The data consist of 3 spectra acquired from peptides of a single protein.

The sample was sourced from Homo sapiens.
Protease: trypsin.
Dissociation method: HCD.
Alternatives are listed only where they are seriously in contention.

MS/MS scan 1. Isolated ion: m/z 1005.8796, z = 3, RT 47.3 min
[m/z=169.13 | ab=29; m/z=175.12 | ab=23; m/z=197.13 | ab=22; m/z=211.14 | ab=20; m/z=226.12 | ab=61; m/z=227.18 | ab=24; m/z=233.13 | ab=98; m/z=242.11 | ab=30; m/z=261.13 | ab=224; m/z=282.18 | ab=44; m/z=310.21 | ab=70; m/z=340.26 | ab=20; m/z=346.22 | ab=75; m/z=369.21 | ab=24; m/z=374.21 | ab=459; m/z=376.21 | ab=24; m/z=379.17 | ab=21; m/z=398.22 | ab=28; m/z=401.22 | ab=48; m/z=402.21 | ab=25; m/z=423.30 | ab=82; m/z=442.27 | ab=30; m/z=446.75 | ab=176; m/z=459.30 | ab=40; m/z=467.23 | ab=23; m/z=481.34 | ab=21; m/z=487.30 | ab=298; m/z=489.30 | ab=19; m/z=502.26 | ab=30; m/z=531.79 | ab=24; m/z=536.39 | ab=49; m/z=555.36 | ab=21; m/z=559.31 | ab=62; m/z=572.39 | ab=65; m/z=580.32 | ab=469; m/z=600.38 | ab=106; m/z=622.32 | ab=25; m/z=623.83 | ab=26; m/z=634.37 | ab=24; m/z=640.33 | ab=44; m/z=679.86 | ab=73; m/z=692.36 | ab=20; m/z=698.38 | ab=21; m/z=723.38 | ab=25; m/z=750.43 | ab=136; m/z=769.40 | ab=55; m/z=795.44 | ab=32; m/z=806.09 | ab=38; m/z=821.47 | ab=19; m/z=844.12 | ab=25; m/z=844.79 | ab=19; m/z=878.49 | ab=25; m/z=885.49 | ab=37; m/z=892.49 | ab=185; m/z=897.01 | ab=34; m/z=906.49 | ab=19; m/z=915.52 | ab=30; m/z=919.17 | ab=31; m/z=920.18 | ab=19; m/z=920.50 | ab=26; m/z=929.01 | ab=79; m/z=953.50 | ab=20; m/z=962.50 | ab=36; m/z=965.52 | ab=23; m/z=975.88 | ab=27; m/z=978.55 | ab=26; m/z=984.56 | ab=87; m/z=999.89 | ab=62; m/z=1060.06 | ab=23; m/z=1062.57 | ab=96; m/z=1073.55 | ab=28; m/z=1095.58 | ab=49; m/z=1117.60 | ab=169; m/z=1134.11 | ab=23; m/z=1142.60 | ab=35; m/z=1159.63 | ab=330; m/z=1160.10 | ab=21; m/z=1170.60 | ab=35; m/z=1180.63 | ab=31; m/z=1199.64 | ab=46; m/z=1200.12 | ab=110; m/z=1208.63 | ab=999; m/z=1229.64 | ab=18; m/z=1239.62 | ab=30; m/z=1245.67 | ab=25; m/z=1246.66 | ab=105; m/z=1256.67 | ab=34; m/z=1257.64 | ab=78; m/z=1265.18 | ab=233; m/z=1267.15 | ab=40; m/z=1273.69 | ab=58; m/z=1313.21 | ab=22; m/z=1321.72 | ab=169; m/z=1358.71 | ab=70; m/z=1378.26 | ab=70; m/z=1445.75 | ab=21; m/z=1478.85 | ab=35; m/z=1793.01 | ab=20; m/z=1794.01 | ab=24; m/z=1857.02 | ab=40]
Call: M[+15.9949]LLLLPEAGRPALSPGHSPPSGAPGPPAGVR (prob. 99%)
Peak annotations:
ion	m/z
y1	175.12
b2-CH4SO	197.13
internal LP	211.14
internal GAP	226.12
internal LL	227.18
a2	233.13
internal SPG	242.11
b2	261.13
internal PAL	282.18
b3-CH4SO	310.21
internal LLL	340.26
a3	346.22
internal PALS	369.21
b3	374.21
internal SPGH	379.17
b4-CH4SO	423.30
a4	459.30
internal PSGAPG	467.23
b4	487.30
y12^2	531.79
b5-CH4SO	536.39
a5	572.39
y13^2	580.32
b5	600.38
y14^2	623.83
y15^2	692.36
y8	750.43
y17^2	769.40
y9	821.47
y10	878.49
b17^2	885.49
b18-NH3^2	920.50
b18^2	929.01
y21^2	953.50
y11	965.52
y23^2	1060.06
y12	1062.57
y24^2	1095.58
y13-NH3	1142.60
y13	1159.63
y25^2	1160.10
y26-NH3^2	1200.12
y26^2	1208.63
y14-NH3	1229.64
y14	1246.66
y27-NH3^2	1256.67
y27^2	1265.18
y28-NH3^2	1313.21
y28^2	1321.72
y29^2	1378.26
b14	1478.85
b18-CH4SO	1793.01
b18-CH4SO 13C	1794.01
b18	1857.02

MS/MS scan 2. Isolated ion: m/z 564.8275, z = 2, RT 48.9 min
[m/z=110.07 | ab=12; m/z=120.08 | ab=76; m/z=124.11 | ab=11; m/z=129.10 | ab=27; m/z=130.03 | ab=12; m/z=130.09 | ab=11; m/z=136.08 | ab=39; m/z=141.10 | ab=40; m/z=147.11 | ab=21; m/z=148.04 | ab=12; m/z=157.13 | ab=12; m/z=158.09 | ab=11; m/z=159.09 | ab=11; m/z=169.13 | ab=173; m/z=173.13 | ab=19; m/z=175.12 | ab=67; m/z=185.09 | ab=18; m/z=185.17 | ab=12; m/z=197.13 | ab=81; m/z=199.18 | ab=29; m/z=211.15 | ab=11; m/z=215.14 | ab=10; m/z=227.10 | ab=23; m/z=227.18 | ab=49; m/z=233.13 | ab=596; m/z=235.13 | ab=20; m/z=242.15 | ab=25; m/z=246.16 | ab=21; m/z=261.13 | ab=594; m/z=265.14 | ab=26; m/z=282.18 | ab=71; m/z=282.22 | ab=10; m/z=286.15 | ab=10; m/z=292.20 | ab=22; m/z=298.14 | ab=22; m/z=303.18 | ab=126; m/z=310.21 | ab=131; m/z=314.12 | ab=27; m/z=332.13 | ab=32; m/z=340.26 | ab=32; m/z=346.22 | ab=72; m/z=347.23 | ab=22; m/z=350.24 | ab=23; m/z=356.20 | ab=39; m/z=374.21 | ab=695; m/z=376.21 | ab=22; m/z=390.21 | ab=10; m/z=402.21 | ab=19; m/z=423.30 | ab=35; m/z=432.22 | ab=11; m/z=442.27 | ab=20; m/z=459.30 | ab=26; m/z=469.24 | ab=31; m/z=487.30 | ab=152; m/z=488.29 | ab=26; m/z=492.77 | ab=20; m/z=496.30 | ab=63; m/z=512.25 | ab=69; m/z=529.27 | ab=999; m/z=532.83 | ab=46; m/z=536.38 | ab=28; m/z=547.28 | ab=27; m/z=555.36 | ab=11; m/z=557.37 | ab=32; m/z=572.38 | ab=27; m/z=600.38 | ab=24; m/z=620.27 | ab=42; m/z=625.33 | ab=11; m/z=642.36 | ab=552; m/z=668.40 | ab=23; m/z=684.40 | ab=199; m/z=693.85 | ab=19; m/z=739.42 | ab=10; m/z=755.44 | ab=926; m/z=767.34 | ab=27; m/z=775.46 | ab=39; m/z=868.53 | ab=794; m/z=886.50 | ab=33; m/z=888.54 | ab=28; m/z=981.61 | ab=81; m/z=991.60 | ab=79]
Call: M[+15.9949]LLLLPEAGR (prob. 99%)
Peak annotations:
ion	m/z
y1-NH3	158.09
y1	175.12
b2-CH4SO	197.13
internal LL-CO	199.18
internal LP	211.15
internal PE	227.10
internal LL	227.18
a2	233.13
b2	261.13
y5^2	265.14
y3-NH3	286.15
internal PEA	298.14
y3	303.18
b3-CH4SO	310.21
internal LLL	340.26
a3	346.22
b3-H2O	356.20
b3	374.21
b4-CH4SO	423.30
y4	432.22
a4	459.30
b4	487.30
y5-NH3	512.25
y5	529.27
parent-CH4SO^2	532.83
b5-CH4SO	536.38
a5	572.38
b5	600.38
y6-NH3	625.33
y6	642.36
y7	755.44
y8	868.53
y9	981.61

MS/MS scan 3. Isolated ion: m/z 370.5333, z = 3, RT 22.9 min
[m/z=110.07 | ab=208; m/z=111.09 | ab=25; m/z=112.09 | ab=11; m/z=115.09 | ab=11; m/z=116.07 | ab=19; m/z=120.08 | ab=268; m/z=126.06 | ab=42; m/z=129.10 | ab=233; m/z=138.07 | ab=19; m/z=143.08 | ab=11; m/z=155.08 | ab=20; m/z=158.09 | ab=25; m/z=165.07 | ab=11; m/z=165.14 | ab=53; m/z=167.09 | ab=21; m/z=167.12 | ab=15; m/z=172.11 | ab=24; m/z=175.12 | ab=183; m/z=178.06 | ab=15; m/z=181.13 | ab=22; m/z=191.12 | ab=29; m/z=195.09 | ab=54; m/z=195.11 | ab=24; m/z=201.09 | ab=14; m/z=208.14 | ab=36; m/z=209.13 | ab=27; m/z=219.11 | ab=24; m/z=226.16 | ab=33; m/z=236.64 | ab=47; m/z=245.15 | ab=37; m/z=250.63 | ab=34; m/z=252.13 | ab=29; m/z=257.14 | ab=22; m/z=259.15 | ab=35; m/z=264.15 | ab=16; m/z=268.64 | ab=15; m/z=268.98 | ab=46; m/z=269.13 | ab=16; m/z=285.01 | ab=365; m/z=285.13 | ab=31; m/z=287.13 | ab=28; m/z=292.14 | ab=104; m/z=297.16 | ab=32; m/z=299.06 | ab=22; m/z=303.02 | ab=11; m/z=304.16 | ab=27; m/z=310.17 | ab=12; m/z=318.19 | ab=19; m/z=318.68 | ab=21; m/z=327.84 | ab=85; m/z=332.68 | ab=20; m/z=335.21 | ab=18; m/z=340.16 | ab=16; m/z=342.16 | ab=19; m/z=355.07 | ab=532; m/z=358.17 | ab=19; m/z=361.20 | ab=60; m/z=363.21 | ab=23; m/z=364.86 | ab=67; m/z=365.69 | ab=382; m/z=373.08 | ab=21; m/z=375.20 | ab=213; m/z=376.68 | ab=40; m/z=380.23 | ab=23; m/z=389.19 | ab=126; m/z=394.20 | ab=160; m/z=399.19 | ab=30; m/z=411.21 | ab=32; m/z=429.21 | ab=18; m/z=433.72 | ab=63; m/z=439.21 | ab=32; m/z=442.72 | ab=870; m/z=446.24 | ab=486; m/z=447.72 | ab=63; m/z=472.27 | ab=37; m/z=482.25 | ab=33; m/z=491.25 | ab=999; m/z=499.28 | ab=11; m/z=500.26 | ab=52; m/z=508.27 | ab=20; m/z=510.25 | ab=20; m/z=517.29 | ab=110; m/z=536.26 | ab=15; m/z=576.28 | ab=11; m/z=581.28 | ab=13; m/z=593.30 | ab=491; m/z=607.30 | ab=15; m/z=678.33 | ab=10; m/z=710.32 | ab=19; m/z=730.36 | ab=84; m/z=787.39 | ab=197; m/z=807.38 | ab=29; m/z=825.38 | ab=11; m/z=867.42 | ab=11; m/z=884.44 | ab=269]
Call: KPPGHFAAER (prob. 99%)
Peak annotations:
ion	m/z
imm. H	110.07
imm. R-NH3	112.09
internal AA-CO	115.09
imm. F	120.08
internal AA	143.08
internal PG	155.08
y1-NH3	158.09
internal GH-CO	167.09
internal PP-CO	167.12
y1	175.12
internal FA-CO	191.12
internal GH	195.09
internal PP	195.11
internal AE	201.09
b2-H2O	208.14
b2-NH3	209.13
internal FA	219.11
b2	226.16
b5-NH3^2	250.63
internal PPG	252.13
internal HF-CO	257.14
b5^2	259.15
internal HF	285.13
y2-NH3	287.13
internal PGH	292.14
y5^2	297.16
y2	304.16
y9^3	327.84
b6^2	332.68
internal GHF	342.16
y3-NH3	358.17
b4-NH3	363.21
parent-NH3^3	364.86
y6^2	365.69
y3	375.20
b4	380.23
internal PPGH	389.19
y7^2	394.20
y4-NH3	429.21
y8-H2O^2	433.72
internal PGHF	439.21
y8^2	442.72
y4	446.24
y9-H2O^2	482.25
y9^2	491.25
b5-H2O	499.28
b5-NH3	500.26
internal PGHFA	510.25
b5	517.29
internal PPGHF	536.26
y5-NH3	576.28
internal PGHFAA	581.28
y5	593.30
internal PPGHFA	607.30
y6	730.36
y7	787.39
y8-NH3	867.42
y8	884.44

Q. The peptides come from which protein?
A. von Willebrand factor C and EGF domain-containing protein (VWCE, Q96DN2).

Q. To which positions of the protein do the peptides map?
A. KPPGHFAAER (28-37), MLLLLPEAGR (284-293), MLLLLPEAGRPALSPGHSPPSGAPGPPAGVR (284-314).

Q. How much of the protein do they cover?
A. 41/955 residues (4%).